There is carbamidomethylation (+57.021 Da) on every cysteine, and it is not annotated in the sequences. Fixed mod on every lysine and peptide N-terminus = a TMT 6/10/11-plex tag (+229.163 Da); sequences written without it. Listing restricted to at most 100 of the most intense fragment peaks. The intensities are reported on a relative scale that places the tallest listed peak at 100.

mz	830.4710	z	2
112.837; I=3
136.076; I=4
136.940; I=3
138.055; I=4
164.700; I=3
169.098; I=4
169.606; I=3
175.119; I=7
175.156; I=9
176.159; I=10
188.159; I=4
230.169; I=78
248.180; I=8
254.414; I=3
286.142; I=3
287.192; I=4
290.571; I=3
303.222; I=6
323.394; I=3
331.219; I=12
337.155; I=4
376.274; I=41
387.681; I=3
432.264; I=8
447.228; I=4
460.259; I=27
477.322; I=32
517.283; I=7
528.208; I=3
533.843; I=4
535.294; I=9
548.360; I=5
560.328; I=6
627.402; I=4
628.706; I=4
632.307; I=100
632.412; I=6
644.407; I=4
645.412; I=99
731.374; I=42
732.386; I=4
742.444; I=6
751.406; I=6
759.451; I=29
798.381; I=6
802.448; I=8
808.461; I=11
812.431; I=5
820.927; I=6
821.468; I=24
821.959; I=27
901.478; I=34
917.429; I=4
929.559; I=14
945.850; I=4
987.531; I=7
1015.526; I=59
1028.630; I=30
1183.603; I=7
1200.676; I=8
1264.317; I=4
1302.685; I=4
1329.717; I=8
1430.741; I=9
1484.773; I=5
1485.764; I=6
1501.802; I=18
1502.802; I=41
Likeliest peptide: TEGN[Deamidated]VVANPATK
Chance of being right: 0.99
Modifications: deamidation on N4 | Elemental formula: C66[13C]8H124N16[15N]2O24 | Monoisotopic mass: 1658.9245 Da | Intensity explained: 73% | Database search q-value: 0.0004 | Stretches of unproven order: V6-A7
What each peak is: int PA at 169.098, whole tag at 230.169, a(1) at 303.222, b(1) at 331.219, y(1) at 376.274, a(2) at 432.264, b(2) at 460.259, y(2) at 477.322, b(3) at 517.283, y(3) at 548.360, y(4)-H2O at 627.402, b(4) at 632.307, y(4) at 645.412, b(5) at 731.374, y(5) at 759.451, b(6)-H2O at 812.431, p-H2O²⁺ at 821.468, p-NH3²⁺ at 821.959, b(7) at 901.478, y(7) at 929.559, a(8) at 987.531, b(8) at 1015.526, y(8) at 1028.630, b(10) at 1183.603, y(10) at 1200.676, y(11) at 1329.717

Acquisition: Species: Gallus gallus. The digestion used trypsin. Spectra were acquired by HCD fragmentation; the instrument was Q Exactive Plus.